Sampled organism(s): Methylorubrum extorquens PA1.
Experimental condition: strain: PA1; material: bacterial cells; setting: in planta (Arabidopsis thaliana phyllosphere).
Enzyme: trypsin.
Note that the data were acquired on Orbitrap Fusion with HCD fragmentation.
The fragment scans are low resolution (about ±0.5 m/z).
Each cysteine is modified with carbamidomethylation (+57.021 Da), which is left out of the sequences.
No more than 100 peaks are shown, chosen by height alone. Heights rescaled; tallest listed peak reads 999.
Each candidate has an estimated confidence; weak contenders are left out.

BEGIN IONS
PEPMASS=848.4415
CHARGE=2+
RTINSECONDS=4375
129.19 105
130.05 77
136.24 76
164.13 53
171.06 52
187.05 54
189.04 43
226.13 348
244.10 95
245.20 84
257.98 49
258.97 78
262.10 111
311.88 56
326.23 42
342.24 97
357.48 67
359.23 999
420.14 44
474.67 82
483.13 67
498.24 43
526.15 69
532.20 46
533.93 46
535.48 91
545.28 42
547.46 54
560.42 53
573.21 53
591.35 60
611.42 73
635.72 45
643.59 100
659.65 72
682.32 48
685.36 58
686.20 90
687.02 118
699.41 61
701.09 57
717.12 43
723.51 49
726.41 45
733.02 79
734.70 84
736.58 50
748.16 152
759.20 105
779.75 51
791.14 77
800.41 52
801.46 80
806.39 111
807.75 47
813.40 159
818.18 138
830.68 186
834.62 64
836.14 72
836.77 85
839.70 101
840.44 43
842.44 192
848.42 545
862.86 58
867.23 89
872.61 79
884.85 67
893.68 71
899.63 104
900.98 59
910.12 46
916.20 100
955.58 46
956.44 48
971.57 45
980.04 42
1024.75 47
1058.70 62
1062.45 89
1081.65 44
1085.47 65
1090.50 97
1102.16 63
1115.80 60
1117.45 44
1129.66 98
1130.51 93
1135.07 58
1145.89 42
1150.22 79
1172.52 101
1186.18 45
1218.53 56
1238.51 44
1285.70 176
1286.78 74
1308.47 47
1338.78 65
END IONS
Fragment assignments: 359.23 [y3] | 830.68 [y8] | 1085.47 [y11] | 611.42 [b6] | 682.32 [b7] | 342.24 [y3-NH3] | 498.24 [y5-NH3] | 699.41 [y7-H2O] | 813.40 [y8-NH3] | 187.05 [b2-H2O] | 244.10 [b3-H2O or y2-H2O] | 262.10 [y2 or b3] | 839.70 [p-H2O++]
Leading candidate: M(ox)GGVLHALALTTGVPQD
Probability correct: 98%
Other candidates: none
Modifications: oxidation on M1
Theoretical neutral mass: 1694.8662 Da
Precursor error: +1.4 ppm
Backbone bonds with an ion: 4 of 16
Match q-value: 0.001
Stretches of unproven order: M1-H6, L8-A9, L10-V14, P15-D17